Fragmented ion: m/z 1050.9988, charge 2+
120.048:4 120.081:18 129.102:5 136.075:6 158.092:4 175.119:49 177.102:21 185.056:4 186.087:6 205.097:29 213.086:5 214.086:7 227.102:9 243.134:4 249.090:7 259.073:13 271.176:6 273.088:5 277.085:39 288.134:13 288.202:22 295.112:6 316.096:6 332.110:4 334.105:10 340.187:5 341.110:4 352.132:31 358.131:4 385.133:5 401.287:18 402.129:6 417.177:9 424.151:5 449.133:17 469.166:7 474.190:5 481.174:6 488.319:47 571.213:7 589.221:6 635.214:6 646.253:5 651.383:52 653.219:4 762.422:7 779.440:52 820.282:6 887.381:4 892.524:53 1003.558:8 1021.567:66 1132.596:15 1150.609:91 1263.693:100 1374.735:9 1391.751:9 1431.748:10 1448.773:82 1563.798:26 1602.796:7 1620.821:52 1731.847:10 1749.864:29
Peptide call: GFM[Oxidation]EGDGQLEELQYSLLR
Estimated confidence: almost certain
Other candidates: none in contention
Modifications: oxidation on M3
Monoisotopic mass: 2099.9834 Da
Error: -0.2 ppm
Explained intensity: 92%
Stretches of unproven order: G1-F2
Peak assignments:
1263.693,y10
1150.609,y9
1448.773,y12
1021.567,y8
892.524,y7
779.440,y6
1620.821,y14
651.383,y5
175.119,y1
488.319,y4
277.085,int(M[Oxidation]E)
352.132,b3
1749.864,y15
205.097,b2
1563.798,y13
288.202,y2
177.102,a2
120.081,F immonium
401.287,y3
449.133,int(M[Oxidation]EGD)
1132.596,y9-H2O
259.073,int(M[Oxidation]E-H2O)
288.134,b3-CH4SO
334.105,int(M[Oxidation]EG)
1731.847,y15-H2O
1431.748,y12-NH3
417.177,b4-CH4SO
1391.751,y11
1374.735,y11-NH3
1003.558,y8-H2O
249.090,int(M[Oxidation]E-CO)
481.174,b4
589.221,b6-CH4SO
136.075,Y immonium
271.176,y2-NH3
635.214,b6-H2O
186.087,int(GQ)
316.096,int(M[Oxidation]EG-H2O)
295.112,int(FM[Oxidation])
424.151,int(FM[Oxidation]E)
474.190,b5-CH4SO
646.253,b7-CH4SO
158.092,y1-NH3
358.131,int(GDGQ)
243.134,int(LE)
887.381,b9-CH4SO
653.219,b6

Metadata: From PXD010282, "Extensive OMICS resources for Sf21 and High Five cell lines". Species listed for the study: Spodoptera frugiperda and Trichoplusia ni. Sample conditions: strain: Sf21; material: cells; extract: tryptic peptides, high pH reversed-phase prefractionated; method: MaxQuant Andromeda peak list, HCD FTMS. Protease used: trypsin. Processing: isotope clusters collapsed and converted to charge 1; other peaks left as measured.